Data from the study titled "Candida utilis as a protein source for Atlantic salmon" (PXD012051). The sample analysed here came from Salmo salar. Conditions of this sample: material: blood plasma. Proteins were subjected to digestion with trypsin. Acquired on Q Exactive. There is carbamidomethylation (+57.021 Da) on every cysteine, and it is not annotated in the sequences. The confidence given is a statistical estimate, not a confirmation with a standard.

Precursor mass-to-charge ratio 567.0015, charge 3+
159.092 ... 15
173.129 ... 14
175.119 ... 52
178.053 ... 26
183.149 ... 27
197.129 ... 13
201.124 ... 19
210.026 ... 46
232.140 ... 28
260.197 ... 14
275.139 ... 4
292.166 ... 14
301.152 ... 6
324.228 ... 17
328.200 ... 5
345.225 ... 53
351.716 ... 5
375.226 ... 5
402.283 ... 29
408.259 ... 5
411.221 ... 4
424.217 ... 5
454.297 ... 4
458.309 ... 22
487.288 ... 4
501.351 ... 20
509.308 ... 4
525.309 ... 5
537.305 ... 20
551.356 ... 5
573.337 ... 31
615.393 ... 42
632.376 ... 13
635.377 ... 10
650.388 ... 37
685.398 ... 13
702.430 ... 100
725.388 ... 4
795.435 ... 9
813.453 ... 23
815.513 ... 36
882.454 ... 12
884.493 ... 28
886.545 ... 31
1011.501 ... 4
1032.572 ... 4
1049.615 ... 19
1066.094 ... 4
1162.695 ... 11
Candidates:
1) [Gln->pyro-Glu]-QSKPILYALSNVVKR - very high
Modifications: cyclisation to pyroglutamate on the N-terminus
Elemental formula: C78H131N21O21
Monoisotopic mass: 1697.9828 Da
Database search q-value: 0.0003
Ion assignments: 175.119: y1, 402.283: y3, 501.351: y4, 615.393: y5, 702.430: y6, 351.716: y6²⁺, 815.513: y7, 408.259: y7²⁺, 886.545: y8, 1049.615: y9, 525.309: y9²⁺, 1162.695: y10, 424.217: b4, 537.305: b5, 650.388: b6, 813.453: b7, 884.493: b8, 685.398: y6-NH3, 1032.572: y9-NH3, 573.337: y10-NH3²⁺, 632.376: b6-H2O, 795.435: b7-H2O, 509.308: a5, 173.129: internal LS-CO, 201.124: internal LS, 301.152: internal SNV, 324.228: internal PIL